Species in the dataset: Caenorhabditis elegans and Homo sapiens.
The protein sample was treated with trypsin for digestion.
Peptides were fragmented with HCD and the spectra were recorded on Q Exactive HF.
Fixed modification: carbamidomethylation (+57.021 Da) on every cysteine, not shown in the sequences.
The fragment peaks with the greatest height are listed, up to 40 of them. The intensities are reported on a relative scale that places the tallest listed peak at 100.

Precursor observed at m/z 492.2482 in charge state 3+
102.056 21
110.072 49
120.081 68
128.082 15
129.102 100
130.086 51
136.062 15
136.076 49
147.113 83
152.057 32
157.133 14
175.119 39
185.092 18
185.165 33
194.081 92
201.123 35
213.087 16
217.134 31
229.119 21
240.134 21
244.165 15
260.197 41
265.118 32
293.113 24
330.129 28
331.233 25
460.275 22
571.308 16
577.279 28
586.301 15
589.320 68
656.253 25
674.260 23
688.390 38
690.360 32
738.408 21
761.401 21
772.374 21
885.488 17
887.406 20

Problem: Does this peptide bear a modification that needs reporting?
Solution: No, none to report.

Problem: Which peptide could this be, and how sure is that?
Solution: EKDGEDLVEEALK
Estimated confidence: 0.99

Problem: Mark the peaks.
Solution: {"a1": 102.056, "y1-H2O": 129.102, "y1-NH3": 130.086, "y1": 147.113, "b2-H2O": 240.134, "y2": 260.197, "internal EEA": 330.129, "y3": 331.233, "y4": 460.275, "y5-H2O": 571.308, "y5": 589.320, "b6-H2O": 656.253, "b6": 674.260, "y6": 688.390}